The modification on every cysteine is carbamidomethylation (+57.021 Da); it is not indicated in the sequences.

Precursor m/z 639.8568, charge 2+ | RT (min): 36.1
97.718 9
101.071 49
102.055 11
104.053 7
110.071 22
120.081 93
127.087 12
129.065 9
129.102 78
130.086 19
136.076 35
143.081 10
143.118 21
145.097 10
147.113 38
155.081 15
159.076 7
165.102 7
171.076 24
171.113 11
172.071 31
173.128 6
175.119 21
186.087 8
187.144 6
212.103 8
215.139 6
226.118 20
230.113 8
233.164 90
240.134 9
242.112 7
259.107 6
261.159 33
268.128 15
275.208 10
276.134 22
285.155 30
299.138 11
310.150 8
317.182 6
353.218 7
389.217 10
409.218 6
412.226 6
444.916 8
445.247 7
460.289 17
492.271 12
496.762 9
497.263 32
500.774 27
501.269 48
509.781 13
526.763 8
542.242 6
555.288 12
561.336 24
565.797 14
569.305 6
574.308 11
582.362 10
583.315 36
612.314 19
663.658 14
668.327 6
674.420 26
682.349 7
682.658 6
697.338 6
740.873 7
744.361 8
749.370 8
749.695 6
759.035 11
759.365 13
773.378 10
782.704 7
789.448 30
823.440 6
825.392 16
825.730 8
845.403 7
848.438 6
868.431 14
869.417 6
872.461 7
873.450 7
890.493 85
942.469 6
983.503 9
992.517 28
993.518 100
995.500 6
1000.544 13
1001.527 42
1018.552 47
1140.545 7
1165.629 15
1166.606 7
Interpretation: IFQTDLTGQKK, probability 0.99
Modifications: none
Elemental formula: C57H95N15O18
Monoisotopic mass: 1277.6980 Da
Bonds covered: 9 of 10
Organism: Homo sapiens
Measured neutral mass: 1277.699 Da
Termini: one end was not made by the enzyme
Order taken from the database: G8-Q9
Annotation: immonium Q 101.071 | immonium F 120.081 | y1-H2O+ 129.102 | y1-NH3+ 130.086 | y1+ 147.113 | internal-TG 159.076 | internal-GQ 186.087 | internal-LT-CO 187.144 | internal-QT-H2O 212.103 | internal-LT 215.139 | internal-QT 230.113 | a2+ 233.164 | b2+ 261.159 | y2+ 275.208 | internal-FQ 276.134 | b3+ 389.217 | y4+ 460.289 | y9-H2O++ 500.774 | y9-NH3++ 501.269 | y9++ 509.781 | y5+ 561.336 | y10-H2O++ 574.308 | y10++ 583.315 | y6+ 674.420 | y7+ 789.448 | y8+ 890.493 | y9-H2O+ 1000.544 | y9-NH3+ 1001.527 | y9+ 1018.552 | y10+ 1165.629

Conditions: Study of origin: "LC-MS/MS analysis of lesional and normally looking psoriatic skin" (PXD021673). The biological source of the sample is Homo sapiens. Recorded for this sample: material: healthy skin; clinical group: healthy volunteer. Protease for the digest: trypsin. Data were collected with HCD fragmentation on Q Exactive.